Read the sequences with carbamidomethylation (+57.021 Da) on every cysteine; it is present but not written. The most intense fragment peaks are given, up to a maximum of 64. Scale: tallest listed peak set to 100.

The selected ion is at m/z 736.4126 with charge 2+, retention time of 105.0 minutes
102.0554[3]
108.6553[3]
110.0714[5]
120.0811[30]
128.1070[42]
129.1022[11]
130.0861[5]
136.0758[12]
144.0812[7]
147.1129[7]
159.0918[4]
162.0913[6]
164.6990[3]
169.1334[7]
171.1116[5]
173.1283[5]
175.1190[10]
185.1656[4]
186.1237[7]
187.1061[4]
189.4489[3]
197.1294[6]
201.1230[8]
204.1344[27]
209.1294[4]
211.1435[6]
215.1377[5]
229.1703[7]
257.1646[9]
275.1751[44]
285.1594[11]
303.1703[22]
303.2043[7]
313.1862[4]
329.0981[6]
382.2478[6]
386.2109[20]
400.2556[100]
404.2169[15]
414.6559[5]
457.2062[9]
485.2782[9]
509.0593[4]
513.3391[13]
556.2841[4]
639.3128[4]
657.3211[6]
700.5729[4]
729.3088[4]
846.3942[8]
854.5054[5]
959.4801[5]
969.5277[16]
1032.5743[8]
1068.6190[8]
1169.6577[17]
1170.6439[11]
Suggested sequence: (+42.01)-IFTVDNNLLPVGK
Conf.: 80%
Other possibilities: none of these, probability 20%
Observed mass: 1470.811 Da
Assigned peaks:
- 147.1129: y1
- 204.1344: y2
- 303.2043: y3
- 400.2556: y4
- 513.3391: y5
- 854.5054: y8
- 969.5277: y9
- 485.2782: y9++
- 1068.6190: y10
- 1169.6577: y11
- 303.1703: b2
- 404.2169: b3
- 846.3942: b7
- 959.4801: b8
- 129.1022: y1-H2O
- 130.0861: y1-NH3
- 186.1237: y2-H2O
- 187.1061: y2-NH3
- 382.2478: y4-H2O
- 285.1594: b2-H2O
- 386.2109: b3-H2O
- 128.1070: a1
- 275.1751: a2
- 169.1334: int. PV-CO
- 173.1283: int. TV-CO
- 197.1294: int. PV
- 201.1230: int. TV
- 211.1435: int. LP
- 457.2062: int. DNNL
- 120.0811: imm F

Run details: Species of origin: Mus musculus. The sample: strain: C57BL/6; material: jejunum enterocytes. Proteins were cut into peptides with trypsin. Ions fragmented via HCD.